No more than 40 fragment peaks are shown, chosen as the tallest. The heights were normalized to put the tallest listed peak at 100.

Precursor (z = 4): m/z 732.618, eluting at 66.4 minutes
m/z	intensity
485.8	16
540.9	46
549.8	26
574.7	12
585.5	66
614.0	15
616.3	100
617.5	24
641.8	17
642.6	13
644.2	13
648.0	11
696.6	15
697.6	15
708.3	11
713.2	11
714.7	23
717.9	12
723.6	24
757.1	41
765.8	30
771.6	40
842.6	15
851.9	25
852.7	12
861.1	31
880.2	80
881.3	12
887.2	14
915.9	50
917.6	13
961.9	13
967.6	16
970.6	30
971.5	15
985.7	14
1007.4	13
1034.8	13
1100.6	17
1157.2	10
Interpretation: SPQAQDTLGSLAGGQTGC[+71.0371]TIQLLPEQDK
Estimated probability: 0.35
Measured neutral mass: 2926.443 Da
Labelled peaks:
y8²⁺: 485.8
b12²⁺: 585.5
y5: 616.3
y5 13C: 617.5
b16²⁺: 757.1
y7: 842.6
y15²⁺: 851.9
y16²⁺: 880.2
y17²⁺: 915.9
b10-H2O: 967.6
y8: 970.6
y8 13C: 971.5
b10: 985.7

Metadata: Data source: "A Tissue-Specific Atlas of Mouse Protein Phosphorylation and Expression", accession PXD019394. The sample was obtained from Mus musculus. Recorded for this sample: run type: fraction series; material: brain; extract: whole proteome, in-gel tryptic digest; fraction: 1. The peptides result from digestion with trypsin. Instrument: LTQ Orbitrap, CID. The fragment scans are low resolution (about ±0.5 m/z).